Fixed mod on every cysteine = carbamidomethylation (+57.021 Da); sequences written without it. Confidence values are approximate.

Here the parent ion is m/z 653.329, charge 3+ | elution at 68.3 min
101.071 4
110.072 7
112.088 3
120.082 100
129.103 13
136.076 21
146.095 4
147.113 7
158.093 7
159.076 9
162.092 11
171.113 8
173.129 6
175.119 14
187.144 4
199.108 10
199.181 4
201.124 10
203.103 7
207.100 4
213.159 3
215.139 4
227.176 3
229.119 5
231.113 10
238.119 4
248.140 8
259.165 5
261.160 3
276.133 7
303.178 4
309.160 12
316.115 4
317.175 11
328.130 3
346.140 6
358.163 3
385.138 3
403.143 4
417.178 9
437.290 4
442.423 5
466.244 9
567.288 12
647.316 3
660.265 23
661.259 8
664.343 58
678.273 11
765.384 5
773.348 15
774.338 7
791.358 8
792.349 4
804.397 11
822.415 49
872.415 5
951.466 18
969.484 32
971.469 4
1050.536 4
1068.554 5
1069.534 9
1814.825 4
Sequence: QFSAEDLVVFGTPTYAGR (confidence 0.99)
Modified residues: none
Formula: C89H132N22O28
Calculated monoisotopic mass: 1956.9581 Da
Backbone bonds with an ion: 12 of 17
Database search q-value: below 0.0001
Measured neutral mass: 1956.965 Da
Stretches of unproven order: Q1-F2, S3-D6, A16-G17
Ions assigned: y1 at 175.119 | y3 at 303.178 | y4 at 466.244 | y5 at 567.288 | y6 at 664.343 | y7 at 765.384 | y8 at 822.415 | y9 at 969.484 | y10 at 1068.554 | b2 at 276.133 | b6 at 678.273 | b7 at 791.358 | y1-NH3 at 158.093 | y8-H2O at 804.397 | y9-H2O at 951.466 | y10-H2O at 1050.536 | b3-NH3 at 346.140 | b4-NH3 at 417.178 | b6-H2O at 660.265 | b7-H2O at 773.348 | b7-NH3 at 774.338 | b8-H2O at 872.415 | b9-H2O at 971.469 | a1 at 101.071 | a2 at 248.140 | parent-H2O+++ at 647.316 | internal SA at 159.076 | internal TP-CO at 171.113 | internal TP at 199.108 | internal DL-CO at 201.124 | internal LV at 213.159 | internal DL at 229.119 | internal AED at 316.115 | internal EDL at 358.163 | immonium R-NH3 at 112.088 | immonium F at 120.082 | immonium Y at 136.076

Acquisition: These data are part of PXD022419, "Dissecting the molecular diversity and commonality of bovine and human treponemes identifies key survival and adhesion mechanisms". For digestion, trypsin was used. Instrument used: Q Exactive.